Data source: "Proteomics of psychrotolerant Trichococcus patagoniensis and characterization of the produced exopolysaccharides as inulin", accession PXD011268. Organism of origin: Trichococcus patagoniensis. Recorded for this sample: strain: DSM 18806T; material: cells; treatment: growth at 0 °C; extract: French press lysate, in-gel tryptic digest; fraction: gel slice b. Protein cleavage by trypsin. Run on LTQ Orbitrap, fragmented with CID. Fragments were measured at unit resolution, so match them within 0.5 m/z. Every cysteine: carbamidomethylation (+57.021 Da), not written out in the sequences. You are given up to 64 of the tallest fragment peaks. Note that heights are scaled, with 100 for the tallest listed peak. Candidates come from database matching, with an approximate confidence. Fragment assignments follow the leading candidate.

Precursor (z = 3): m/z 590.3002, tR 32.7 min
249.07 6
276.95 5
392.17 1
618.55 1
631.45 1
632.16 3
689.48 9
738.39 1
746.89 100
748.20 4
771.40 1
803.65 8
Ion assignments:
a2: 249.07
b2: 276.95
b3: 392.17
y11++: 632.16
y12++: 689.48
y13++: 746.89
b13++: 748.20
y14++: 803.65
Top hit: YLDDANFAQISKEVR, probability 0.90
Formula: C78H121N21O26 | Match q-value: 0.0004 | From protein: Polyribonucleotide nucleotidyltransferase (pnp, A0A2T5IRH4) | Protein positions: 284-298